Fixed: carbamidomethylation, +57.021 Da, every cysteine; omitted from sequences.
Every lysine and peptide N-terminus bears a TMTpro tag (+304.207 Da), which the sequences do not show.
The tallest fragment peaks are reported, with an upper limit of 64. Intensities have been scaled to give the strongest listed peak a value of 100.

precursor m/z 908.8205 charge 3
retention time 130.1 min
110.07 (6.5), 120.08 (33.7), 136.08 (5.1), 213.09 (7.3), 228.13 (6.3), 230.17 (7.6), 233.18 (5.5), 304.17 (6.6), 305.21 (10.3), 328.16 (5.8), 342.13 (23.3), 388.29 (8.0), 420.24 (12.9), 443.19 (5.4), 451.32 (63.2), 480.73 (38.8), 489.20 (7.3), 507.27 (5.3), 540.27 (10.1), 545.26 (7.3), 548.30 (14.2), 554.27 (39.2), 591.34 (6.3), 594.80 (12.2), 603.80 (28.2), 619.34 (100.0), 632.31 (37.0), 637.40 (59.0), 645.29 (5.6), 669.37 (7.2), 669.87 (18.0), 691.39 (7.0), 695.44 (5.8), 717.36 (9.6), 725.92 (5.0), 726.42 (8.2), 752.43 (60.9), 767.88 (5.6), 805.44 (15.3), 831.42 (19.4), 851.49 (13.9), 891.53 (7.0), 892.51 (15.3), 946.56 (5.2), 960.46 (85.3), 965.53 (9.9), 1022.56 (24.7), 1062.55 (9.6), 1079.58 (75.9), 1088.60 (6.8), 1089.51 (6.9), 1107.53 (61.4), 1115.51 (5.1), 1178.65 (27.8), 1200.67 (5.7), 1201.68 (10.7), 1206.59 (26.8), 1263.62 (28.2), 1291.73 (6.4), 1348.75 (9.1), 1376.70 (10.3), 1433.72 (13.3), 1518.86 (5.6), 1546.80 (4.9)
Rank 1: DQAPDEFVGLGLVGGNVDWK
Match confidence: confident
Other candidates: n/a
Modified residues: only the fixed ones
Formula: C111[13C]14H192N26[15N]4O37
Precursor mass error: -0.7 ppm
Intensity explained: 71%
Bonds covered: 18 of 19
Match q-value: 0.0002
Observed mass: 2723.440 Da
Stretches of unproven order: P4-D5
Peak assignments:
120.08	immonium F
213.09	PD internal
228.13	GLG internal
304.17	FVG internal
305.21	intact tag
328.16	VGGN internal
342.13	PDE internal
420.24	b1
451.32	y1
489.20	PDEF internal
548.30	b2
591.34	a3
619.34	b3
637.40	y2
645.29	PDEFVG internal
752.43	y3
831.42	b5
851.49	y4
960.46	b6
965.53	y5
1022.56	y6
1062.55	y7-NH3
1079.58	y7
1089.51	b7-H2O
1107.53	b7
1178.65	y8
1206.59	b8
1263.62	b9
1291.73	y9
1348.75	y10
1376.70	b10
1433.72	b11
1518.86	y12
1546.80	b12

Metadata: Sample from Homo sapiens. Cleavage enzyme: trypsin. Instrument used: Orbitrap Fusion Lumos. Fragmentation used: HCD.